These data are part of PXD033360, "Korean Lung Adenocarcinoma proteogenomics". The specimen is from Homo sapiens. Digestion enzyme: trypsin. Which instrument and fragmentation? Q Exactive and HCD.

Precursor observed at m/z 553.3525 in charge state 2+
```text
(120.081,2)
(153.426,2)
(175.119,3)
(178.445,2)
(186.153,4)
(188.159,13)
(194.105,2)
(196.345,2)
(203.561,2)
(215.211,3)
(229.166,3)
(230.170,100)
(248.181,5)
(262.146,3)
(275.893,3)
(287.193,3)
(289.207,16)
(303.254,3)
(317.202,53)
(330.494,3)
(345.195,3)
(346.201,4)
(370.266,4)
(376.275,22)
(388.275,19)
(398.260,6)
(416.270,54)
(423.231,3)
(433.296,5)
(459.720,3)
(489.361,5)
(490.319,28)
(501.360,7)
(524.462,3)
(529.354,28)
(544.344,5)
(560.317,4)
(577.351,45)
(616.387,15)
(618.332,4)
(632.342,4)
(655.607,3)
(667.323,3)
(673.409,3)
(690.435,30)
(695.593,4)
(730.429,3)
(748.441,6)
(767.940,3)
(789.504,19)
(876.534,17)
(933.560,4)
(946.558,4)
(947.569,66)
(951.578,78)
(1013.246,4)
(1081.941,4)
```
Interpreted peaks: y1 = 376.275, y2 = 433.296, y3 = 490.319, y4 = 577.351, y5 = 690.435, y6 = 789.504, b1 = 317.202, b2 = 416.270, b3 = 529.354, b4 = 616.387, b5 = 673.409, b6 = 730.429, b2-H2O = 398.260, a1 = 289.207, a2 = 388.275, a3 = 501.360, p-H2O 2+ = 544.344, cleaved tag = 230.170
Rank 1: [TMT6plex]-SVLSGGK[TMT6plex] [0.99]
Molecular formula: C43[13C]8H90N10[15N]2O14; Error: -0.4 ppm; Cleavages seen: 6 of 6; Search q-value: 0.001; Protein: Actin-related protein 2/3 complex subunit 1B (ARPC1B, O15143); Protein positions: 333-339; Residues whose order the peaks leave open: none